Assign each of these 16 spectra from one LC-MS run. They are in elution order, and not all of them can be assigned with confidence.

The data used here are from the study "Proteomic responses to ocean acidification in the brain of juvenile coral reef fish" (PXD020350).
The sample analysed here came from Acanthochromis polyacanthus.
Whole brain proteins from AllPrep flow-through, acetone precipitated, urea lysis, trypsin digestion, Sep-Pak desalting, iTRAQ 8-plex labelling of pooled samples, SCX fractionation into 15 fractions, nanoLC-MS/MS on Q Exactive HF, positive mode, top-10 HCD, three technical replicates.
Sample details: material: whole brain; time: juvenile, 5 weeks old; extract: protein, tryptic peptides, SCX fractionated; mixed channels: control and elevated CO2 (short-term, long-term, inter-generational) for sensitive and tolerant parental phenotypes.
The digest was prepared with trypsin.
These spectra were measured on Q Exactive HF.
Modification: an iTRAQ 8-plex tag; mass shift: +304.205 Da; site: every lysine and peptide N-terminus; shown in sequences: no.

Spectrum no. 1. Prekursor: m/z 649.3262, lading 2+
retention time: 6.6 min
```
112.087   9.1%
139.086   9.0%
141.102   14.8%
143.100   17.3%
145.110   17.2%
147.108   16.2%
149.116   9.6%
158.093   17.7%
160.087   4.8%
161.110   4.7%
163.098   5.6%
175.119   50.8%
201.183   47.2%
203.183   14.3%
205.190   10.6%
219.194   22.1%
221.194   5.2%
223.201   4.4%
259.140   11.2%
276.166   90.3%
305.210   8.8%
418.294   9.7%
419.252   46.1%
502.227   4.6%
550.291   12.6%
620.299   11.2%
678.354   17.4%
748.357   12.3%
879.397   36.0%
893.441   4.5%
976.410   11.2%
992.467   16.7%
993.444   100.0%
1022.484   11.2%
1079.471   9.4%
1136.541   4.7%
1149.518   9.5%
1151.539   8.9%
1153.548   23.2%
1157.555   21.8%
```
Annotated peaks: no ion series assigned
Peptide: no reliable match

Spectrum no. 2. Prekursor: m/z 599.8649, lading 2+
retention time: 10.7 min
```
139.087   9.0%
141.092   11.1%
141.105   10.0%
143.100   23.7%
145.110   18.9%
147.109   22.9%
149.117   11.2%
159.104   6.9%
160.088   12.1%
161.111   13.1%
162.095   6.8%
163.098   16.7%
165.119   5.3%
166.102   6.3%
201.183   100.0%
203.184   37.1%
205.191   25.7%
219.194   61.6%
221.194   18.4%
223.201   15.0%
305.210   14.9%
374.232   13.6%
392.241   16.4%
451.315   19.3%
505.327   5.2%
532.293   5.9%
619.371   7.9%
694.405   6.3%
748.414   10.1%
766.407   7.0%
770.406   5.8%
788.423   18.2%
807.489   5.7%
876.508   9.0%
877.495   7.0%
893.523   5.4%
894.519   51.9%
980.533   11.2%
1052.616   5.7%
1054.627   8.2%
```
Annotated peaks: no ion series assigned
Peptide: no confident match

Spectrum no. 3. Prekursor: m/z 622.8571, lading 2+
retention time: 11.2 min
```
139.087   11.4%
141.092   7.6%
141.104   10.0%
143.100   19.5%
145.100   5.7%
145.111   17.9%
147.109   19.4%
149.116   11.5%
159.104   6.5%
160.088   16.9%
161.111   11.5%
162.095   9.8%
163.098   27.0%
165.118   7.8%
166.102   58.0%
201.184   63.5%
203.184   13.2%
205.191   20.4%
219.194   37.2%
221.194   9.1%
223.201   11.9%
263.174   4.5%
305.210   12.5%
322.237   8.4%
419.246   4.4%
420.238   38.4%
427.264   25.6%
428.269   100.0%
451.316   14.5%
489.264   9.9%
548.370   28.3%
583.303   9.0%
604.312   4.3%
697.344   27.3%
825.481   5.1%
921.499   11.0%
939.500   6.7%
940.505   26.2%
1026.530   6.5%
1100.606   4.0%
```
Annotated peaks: no ion series assigned
Peptide: no reliable match

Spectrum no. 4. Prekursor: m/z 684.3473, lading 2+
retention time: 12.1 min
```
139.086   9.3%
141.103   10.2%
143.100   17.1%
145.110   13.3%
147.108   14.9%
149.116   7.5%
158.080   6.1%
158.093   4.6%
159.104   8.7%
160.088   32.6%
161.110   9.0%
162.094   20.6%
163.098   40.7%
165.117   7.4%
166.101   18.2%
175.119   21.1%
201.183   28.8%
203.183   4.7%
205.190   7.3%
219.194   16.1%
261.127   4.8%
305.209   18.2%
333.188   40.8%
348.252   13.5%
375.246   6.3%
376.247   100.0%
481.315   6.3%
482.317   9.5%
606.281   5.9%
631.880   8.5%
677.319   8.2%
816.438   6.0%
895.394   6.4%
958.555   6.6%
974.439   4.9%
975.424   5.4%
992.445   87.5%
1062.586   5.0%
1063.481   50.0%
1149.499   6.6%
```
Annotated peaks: no ion series assigned
Peptide: not identified

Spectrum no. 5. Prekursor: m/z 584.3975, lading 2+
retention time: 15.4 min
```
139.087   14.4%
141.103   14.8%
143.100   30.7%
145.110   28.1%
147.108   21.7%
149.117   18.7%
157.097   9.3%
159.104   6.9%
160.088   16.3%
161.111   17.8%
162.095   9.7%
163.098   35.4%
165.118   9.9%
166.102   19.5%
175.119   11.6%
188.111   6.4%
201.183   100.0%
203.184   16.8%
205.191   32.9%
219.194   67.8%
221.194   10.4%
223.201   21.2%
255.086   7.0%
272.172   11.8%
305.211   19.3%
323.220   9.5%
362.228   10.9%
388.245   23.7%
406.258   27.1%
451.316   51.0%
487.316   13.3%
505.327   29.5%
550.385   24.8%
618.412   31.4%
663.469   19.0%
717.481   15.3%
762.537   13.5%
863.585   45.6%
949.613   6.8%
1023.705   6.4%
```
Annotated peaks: no ion series assigned
Peptide: not identified

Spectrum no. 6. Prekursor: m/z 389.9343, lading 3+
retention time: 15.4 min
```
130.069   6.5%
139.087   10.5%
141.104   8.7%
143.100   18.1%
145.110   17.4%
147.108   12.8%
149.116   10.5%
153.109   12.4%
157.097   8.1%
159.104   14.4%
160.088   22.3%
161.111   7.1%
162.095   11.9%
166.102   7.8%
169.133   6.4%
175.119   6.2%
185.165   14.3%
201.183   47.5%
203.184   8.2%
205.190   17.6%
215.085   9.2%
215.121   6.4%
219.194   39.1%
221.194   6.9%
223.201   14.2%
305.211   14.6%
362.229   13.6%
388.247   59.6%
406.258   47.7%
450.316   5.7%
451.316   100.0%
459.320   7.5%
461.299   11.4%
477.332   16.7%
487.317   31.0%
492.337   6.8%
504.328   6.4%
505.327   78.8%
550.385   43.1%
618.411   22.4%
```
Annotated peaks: no ion series assigned
Peptide: unassigned

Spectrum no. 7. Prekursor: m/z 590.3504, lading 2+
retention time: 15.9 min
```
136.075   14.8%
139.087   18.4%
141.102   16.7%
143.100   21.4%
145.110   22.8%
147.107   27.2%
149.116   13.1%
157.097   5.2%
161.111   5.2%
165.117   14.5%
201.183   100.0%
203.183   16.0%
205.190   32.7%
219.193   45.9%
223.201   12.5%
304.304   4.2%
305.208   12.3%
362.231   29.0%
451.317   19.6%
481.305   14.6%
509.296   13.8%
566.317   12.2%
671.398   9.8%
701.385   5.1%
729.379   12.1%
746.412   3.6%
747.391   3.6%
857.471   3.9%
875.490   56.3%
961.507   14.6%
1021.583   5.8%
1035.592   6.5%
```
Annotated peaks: no ion series assigned
Peptide: none found

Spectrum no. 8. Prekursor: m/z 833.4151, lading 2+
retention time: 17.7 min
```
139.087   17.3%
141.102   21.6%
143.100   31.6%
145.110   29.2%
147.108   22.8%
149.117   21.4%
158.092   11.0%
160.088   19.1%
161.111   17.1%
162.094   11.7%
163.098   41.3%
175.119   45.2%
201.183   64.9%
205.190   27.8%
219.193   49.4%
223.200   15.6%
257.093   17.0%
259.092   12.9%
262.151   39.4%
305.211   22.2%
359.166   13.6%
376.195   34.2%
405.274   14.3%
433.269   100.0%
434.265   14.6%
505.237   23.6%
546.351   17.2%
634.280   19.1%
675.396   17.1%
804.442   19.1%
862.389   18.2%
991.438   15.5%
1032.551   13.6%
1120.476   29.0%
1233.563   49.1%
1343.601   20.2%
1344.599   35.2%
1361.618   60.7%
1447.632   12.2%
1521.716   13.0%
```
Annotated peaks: 433.269 [b(2)]; 1233.563 [y(10)]; 175.119 [y(1)]; 1120.476 [y(9)]; 305.211 [tag ion]; 804.442 [b(5)]; 862.389 [y(7)]; 546.351 [b(3)]; 675.396 [b(4)]; 991.438 [y(8)]; 405.274 [a(2)]; 158.092 [y(1)-NH3]
Peptide: AGLEEGEERDTR (50%); else another sequence or form (50%)

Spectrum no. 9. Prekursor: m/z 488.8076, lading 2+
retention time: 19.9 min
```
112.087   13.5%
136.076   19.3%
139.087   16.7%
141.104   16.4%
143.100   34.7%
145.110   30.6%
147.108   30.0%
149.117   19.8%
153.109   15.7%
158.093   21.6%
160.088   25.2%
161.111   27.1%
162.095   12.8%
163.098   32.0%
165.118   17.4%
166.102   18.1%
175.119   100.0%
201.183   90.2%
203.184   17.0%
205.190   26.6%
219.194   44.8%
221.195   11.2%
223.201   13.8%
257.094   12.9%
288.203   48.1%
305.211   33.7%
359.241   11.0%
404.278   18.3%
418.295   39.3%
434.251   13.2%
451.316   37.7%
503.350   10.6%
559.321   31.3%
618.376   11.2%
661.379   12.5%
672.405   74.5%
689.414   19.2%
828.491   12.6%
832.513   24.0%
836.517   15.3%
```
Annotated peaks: no ion series assigned
Peptide: unknown

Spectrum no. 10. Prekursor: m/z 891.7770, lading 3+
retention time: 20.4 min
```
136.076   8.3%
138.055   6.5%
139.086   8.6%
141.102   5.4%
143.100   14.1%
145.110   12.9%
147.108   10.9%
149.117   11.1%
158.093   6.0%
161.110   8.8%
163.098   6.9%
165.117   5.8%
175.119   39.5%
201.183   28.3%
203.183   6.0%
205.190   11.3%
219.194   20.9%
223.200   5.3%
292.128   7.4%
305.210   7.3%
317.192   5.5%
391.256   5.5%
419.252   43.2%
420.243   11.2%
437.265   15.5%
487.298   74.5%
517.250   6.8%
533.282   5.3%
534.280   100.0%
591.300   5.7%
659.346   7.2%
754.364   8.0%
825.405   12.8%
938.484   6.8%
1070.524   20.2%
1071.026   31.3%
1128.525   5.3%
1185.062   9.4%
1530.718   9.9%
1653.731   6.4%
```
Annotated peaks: no ion series assigned
Peptide: none found

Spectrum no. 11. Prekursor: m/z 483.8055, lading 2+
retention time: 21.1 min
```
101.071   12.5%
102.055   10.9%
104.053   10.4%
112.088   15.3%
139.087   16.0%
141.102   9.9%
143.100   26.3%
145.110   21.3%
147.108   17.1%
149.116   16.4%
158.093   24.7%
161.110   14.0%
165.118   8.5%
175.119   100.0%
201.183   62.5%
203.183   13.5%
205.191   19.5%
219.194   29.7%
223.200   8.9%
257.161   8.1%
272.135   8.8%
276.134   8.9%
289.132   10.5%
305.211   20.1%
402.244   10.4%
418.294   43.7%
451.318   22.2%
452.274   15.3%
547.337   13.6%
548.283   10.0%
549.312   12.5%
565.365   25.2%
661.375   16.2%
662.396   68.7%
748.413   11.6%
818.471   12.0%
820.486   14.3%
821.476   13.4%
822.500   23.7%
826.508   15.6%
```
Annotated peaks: no ion series assigned
Peptide: no confident match

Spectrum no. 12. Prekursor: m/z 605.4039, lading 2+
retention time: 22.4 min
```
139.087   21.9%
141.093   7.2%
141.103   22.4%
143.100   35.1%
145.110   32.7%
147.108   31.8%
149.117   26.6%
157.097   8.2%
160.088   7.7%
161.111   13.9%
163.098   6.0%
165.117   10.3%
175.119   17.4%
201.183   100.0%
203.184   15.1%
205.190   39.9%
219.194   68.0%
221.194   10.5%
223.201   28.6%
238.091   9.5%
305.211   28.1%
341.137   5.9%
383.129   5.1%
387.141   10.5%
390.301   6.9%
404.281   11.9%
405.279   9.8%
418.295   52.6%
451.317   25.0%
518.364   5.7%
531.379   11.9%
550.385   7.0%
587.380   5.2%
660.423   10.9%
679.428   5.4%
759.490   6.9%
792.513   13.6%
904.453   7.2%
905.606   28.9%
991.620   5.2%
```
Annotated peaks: no ion series assigned
Peptide: no reliable match

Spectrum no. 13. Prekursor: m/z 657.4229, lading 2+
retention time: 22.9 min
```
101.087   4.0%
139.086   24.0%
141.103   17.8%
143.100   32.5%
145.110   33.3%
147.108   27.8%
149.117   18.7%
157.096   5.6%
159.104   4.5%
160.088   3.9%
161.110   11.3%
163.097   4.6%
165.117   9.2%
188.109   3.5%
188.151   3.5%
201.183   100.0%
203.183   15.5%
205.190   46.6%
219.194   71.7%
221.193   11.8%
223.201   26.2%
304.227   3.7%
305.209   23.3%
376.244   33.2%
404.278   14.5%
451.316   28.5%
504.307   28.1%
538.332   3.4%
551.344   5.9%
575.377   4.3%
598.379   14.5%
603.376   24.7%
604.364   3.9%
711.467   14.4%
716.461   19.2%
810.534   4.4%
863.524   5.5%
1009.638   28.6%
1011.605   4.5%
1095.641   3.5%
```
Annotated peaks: no ion series assigned
Peptide: unidentified

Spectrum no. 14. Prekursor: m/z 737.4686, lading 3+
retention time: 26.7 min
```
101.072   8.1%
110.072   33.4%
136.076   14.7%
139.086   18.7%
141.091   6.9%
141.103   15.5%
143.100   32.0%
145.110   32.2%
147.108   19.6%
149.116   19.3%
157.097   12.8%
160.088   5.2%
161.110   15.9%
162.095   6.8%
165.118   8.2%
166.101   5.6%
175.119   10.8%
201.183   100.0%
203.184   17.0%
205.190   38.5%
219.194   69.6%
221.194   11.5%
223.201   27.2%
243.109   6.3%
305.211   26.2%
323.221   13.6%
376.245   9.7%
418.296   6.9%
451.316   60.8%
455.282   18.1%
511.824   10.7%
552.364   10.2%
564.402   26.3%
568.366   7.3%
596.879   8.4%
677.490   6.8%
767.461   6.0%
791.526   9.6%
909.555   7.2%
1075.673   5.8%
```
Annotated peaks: 451.316 [y(1)]; 564.402 [y(2)]; 305.211 [tag ion]; 791.526 [y(4)]; 101.072 [imm Q]; 677.490 [y(3)]; 767.461 [b(8)++]
Peptide: QEALKQLNLLK (70%); else another sequence or form (30%)

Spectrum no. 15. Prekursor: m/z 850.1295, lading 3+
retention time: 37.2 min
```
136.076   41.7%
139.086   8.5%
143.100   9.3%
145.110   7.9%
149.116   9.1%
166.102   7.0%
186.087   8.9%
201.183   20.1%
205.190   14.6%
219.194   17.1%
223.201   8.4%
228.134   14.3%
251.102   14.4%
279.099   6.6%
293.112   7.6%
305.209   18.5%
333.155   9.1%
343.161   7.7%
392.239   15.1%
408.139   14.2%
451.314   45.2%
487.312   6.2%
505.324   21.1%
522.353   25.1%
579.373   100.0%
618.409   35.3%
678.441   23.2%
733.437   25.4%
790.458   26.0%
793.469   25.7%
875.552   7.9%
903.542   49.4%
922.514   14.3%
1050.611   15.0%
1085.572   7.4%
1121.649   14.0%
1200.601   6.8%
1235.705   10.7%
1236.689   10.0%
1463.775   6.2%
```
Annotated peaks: no ion series assigned
Peptide: no reliable match

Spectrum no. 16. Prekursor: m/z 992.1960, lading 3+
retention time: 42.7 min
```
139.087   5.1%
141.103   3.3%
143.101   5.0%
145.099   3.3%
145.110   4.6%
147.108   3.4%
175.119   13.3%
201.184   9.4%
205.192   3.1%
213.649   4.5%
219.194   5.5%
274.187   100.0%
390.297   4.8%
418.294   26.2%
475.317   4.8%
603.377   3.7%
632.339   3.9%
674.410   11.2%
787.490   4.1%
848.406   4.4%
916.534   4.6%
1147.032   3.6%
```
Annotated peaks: 274.187 [y(2)]; 418.294 [b(1)]; 175.119 [y(1)]; 390.297 [a(1)]; 475.317 [b(2)]
Peptide: LGSYM[Oxidation]LRELTPGQHYYVALTSVR (60%); else another sequence or form (40%)